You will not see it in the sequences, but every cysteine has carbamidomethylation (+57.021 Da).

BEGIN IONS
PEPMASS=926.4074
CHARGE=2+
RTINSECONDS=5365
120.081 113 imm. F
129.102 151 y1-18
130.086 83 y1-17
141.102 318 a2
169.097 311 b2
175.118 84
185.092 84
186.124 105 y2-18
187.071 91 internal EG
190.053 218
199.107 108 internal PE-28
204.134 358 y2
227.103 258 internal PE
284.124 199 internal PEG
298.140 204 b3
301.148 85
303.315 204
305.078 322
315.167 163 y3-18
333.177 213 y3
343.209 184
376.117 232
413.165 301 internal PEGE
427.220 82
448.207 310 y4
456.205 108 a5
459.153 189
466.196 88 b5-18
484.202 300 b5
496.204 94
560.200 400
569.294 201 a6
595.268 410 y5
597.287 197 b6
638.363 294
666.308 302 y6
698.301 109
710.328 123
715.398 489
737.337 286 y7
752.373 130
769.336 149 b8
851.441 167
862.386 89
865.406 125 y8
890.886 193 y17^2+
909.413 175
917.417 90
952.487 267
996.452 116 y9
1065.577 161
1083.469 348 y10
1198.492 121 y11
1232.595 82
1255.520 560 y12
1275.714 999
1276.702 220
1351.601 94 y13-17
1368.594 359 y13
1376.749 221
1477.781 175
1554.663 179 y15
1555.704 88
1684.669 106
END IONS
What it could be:
1. APEGELGDSMQAAFDEGK (confidence 0.99)
PTMs: none
Monoisotopic mass: 1850.7993 Da
Precursor mass error: +0.5 ppm
Explained intensity: 55%
Backbone bonds with an ion: 15 of 17
Neutral mass: 1850.800 Da
Residues whose order the peaks leave open: G4-E5, G17-K18

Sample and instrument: Digestion enzyme: trypsin. Ions fragmented via HCD.